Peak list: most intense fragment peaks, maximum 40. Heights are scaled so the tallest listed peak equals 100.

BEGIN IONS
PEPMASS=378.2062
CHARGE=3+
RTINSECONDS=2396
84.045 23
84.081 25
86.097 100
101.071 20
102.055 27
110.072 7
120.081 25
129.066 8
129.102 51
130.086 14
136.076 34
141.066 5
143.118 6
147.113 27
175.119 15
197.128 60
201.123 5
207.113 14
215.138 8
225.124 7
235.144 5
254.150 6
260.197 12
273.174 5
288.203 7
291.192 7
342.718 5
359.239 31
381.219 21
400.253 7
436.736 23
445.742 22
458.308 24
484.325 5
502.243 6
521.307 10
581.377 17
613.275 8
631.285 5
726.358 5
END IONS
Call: ELECIREIK
Match probability: 99%
Other candidates: none
Elemental formula: C48H85N13O16S | Intensity explained: 53% | Backbone bonds with an ion: 5 of 8 | Protein: GMP synthase [glutamine-hydrolyzing] (GMPS, P49915) | Residues whose order the peaks leave open: E1-L2, C4-I5, R6-E7
Labelled peaks: imm(E-18) = 84.045, imm(K-17) = 84.081, imm(L/I) = 86.097, a1 = 102.055, y1-18 = 129.102, y1-17 = 130.086, y1 = 147.113, a2 = 215.138, b2-18 = 225.124, y2 = 260.197, y4^2 = 273.174, y6^2 = 381.219, y7-18^2 = 436.736, y7^2 = 445.742, int. ECIR = 502.243, b6-18 = 726.358

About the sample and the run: Derived from Homo sapiens. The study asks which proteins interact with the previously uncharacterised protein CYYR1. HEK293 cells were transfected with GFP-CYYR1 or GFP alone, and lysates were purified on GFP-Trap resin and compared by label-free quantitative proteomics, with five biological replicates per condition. Conditions of this sample: strain: HEK293; material: cell lysate; extract: GFP-Trap affinity pull-down. The enzyme used for digestion was trypsin. Mass spectrometer: Q Exactive HF-X. Fragmentation method: HCD.